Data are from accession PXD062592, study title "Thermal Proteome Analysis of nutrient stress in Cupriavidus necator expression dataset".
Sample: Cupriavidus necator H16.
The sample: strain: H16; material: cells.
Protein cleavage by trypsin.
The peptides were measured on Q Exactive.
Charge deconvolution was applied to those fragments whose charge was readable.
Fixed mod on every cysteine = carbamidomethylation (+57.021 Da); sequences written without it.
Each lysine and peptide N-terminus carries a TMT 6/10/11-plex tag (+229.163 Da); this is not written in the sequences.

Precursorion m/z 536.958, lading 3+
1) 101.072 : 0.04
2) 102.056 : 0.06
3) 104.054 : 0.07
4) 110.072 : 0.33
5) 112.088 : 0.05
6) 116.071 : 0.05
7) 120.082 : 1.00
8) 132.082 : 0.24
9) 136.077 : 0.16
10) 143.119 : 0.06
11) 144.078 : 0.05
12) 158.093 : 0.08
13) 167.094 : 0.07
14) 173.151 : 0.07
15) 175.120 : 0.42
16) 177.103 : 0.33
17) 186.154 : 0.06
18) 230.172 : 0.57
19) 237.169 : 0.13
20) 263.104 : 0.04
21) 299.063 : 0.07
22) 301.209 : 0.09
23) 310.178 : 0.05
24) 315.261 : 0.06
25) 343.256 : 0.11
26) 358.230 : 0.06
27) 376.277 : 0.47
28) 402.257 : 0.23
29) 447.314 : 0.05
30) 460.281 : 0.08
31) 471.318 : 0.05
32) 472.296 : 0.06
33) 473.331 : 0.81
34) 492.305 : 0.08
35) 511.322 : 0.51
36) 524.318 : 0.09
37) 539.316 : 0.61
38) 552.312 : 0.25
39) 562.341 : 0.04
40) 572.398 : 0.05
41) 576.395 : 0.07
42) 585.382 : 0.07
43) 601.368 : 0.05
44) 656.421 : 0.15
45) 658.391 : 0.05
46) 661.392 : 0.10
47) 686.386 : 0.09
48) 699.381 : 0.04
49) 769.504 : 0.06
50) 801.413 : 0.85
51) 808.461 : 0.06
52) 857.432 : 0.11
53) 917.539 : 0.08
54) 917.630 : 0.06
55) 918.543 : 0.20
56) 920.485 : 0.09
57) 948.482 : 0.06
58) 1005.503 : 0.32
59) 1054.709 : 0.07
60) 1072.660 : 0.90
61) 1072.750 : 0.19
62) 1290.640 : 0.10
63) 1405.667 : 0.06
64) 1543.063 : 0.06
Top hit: ATHFDFGMPK
Confidence: 99%
Explained intensity: 56%; Bonds covered: 9 of 9; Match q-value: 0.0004; Protein match: Glutathione hydrolase proenzyme (ggt2b, Q0K812); Location: 344-353; Taxon: Cupriavidus necator
Identified fragments: [(376.28, "y1"), (473.33, "y2"), (237.17, "y2 2+"), (661.39, "y4"), (808.46, "y5"), (301.21, "b1"), (402.26, "b2"), (539.32, "b3"), (686.39, "b4"), (801.41, "b5"), (948.48, "b6"), (1005.50, "b7"), (511.32, "a3"), (658.39, "a4"), (920.49, "a6"), (263.10, "int. FD"), (104.05, "immonium M"), (110.07, "immonium H"), (120.08, "immonium F"), (230.17, "intact tag")]